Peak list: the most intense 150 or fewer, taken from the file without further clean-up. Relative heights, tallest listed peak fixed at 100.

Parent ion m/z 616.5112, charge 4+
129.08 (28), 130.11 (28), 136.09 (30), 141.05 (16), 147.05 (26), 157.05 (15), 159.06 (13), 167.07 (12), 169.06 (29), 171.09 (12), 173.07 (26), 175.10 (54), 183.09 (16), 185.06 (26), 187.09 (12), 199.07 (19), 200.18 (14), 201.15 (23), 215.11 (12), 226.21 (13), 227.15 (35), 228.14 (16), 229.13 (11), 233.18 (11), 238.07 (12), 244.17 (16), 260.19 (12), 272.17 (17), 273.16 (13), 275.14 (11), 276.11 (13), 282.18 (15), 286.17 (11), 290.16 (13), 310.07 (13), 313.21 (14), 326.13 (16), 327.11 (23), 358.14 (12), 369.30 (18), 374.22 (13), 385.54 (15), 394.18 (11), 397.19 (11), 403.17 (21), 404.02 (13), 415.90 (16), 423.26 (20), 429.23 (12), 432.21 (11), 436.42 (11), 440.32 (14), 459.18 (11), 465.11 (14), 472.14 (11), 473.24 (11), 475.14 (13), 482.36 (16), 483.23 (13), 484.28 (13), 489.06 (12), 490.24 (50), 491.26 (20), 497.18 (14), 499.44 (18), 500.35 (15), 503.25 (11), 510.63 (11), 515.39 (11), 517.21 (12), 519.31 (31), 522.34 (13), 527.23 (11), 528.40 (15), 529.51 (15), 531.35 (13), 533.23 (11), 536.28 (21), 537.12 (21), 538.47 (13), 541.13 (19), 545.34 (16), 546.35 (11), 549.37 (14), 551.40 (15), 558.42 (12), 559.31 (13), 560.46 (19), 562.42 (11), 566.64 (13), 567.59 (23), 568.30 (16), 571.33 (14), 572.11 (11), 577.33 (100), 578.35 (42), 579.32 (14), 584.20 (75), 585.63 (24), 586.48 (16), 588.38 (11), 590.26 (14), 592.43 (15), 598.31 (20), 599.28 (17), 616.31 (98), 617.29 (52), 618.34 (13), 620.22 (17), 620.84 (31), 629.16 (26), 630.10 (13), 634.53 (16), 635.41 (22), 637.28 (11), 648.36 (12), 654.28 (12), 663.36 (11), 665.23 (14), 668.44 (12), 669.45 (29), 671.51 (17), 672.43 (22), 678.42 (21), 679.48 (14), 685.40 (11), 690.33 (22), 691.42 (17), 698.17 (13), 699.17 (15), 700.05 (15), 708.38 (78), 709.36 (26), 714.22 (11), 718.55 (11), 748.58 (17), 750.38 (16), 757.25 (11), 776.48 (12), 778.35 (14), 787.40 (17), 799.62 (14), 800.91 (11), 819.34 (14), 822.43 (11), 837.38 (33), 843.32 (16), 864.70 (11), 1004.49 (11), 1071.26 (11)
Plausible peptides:
* ASPALGSGHHDGS[+79.9663]GDSLEMSSLDR	toss-up
* ASPALGS[+79.9663]GHHDGSGDSLEMSSLDR	long shot
* ASPALGSGHHDGSGDS[+79.9663]LEMSSLDR	long shot
* AS[+79.9663]PALGSGHHDGSGDSLEMSSLDR	long shot
The site of the modification is ambiguous.
Observed mass: 2462.016 Da
Peaks accounted for (best match):
y5 577.33
y6 708.38
b7 584.20
y1 175.10
y4 490.24
y5 13C 578.35
y7 837.38
y9^2+ 519.31
y6 13C 709.36
b4 327.11
y6-18 690.33
y3 403.17
y4 13C 491.26
y2-18 272.17
b2-18 141.05
y15^2+ 843.32
b5 440.32
b6 497.18
b9 778.35
y5-18 559.31
b2 159.06
y2 290.16
b3-18 238.07
b16^2+ 757.25

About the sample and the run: Material from Mus musculus was analysed. Instrument = Orbitrap Fusion Lumos. Expect fragment mass errors of up to 0.5 m/z.